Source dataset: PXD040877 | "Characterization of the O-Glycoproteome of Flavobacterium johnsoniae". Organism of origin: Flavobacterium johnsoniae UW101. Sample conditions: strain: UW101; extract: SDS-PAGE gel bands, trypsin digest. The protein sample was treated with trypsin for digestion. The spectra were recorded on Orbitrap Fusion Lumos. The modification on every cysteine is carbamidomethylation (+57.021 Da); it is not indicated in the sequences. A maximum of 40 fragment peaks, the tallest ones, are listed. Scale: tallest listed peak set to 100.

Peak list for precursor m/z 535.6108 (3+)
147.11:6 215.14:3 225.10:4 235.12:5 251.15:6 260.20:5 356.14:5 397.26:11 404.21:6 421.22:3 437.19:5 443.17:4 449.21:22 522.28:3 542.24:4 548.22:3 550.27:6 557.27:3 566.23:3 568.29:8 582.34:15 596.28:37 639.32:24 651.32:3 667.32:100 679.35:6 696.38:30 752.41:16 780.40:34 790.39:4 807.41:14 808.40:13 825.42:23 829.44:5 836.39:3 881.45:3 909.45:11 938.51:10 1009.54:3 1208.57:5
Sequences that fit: {"REYFALENGQHLK": "very high"}
PTMs: none; Molecular formula: C72H109N21O21; Monoisotopic mass: 1603.8107 Da; Error: -0.1 ppm; Cleavages seen: 9 of 12; Source protein: YD repeat protein (Fjoh_0606, A5FMC0); Residues: 716-728; Species: Flavobacterium johnsoniae; Neutral mass: 1603.811 Da; Residues the ladder does not order: R1-Y3, G9-Q10
Identified fragments: 147.11: y1 | 251.15: int(HL) | 260.20: y2 | 397.26: y3 | 404.21: y7-18^2 | 421.22: a3 | 437.19: int(NGQH) | 449.21: b3 | 568.29: a4 | 582.34: y5 | 596.28: b4 | 639.32: a5 | 667.32: b5 | 679.35: y6-17 | 696.38: y6 | 752.41: a6 | 780.40: b6 | 807.41: y7-18 | 808.40: y7-17 | 825.42: y7 | 881.45: a7 | 909.45: b7 | 938.51: y8 | 1009.54: y9 | 1208.57: b10